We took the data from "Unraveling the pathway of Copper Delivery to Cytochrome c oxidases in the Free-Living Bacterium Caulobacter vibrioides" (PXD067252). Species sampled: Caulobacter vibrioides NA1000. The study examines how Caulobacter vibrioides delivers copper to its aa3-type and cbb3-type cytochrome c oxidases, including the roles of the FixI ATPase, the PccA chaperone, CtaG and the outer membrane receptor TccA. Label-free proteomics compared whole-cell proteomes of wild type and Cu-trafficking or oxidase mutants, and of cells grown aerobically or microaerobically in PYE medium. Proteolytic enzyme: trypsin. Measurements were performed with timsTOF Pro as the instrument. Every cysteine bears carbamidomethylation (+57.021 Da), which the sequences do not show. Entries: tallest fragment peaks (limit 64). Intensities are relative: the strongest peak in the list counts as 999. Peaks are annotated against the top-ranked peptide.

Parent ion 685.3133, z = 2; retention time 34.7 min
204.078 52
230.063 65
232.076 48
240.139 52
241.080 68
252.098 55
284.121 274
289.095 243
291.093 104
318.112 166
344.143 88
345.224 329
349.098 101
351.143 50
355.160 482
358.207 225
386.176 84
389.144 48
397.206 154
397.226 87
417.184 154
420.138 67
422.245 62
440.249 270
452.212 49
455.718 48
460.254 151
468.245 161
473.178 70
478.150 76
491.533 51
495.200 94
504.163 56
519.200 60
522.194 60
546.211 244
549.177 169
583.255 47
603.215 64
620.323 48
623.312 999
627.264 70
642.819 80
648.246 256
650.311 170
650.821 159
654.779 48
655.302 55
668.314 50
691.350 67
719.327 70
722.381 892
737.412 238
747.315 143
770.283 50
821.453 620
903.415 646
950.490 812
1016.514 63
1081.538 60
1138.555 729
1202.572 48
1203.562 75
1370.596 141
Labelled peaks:
y3 +GIR 345.224
y4 +D 460.254
y5 +Y 623.312
y6 +V 722.381
y7 +V 821.453
y8 +E 950.490
y9 +M 1081.538
y10 +G 1138.555
b2 +AC 232.076
b3 +G 289.095
b4 +M 420.138
b5 +E 549.177
b6 +V 648.246
b7 +V 747.315
a2 204.078
int(GME) 318.112
int(CGM) 349.098
Proposed sequence: ACGMEVVYDGIR
Conf.: very high, 99%
Other possibilities: none found
PTMs: only the fixed ones; Theoretical neutral mass: 1368.6166 Da; Mass error: -3.3 ppm; Explained intensity: 52%; Bonds covered: 8 of 11; Species: Caulobacter vibrioides; Precursor neutral mass: 1368.612 Da; Order taken from the database: A1-C2, G10-R12